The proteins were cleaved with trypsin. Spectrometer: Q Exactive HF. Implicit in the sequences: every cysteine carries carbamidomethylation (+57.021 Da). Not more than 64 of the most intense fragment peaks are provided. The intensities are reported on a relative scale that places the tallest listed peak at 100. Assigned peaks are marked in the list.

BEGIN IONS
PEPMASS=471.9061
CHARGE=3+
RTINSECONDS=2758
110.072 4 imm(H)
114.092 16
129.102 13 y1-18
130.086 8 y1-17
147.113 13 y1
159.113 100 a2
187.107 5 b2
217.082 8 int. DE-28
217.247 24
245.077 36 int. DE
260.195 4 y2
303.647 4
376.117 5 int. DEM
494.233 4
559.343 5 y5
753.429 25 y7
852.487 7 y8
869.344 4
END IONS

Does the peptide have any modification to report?
None to report.

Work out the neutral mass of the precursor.
A neutral mass of 1412.696 Da follows from (m/z − 1.00728) × 3.

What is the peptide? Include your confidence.
SVDEMVGHAEVLK
Est. probability: 99%
Close rivals: none

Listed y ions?
y1, y2, y5, y7 and y8.

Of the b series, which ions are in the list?
b2.

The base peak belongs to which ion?
That peak, m/z 159.113, is a2: the first 2 residues (SV), charge 1+, minus CO.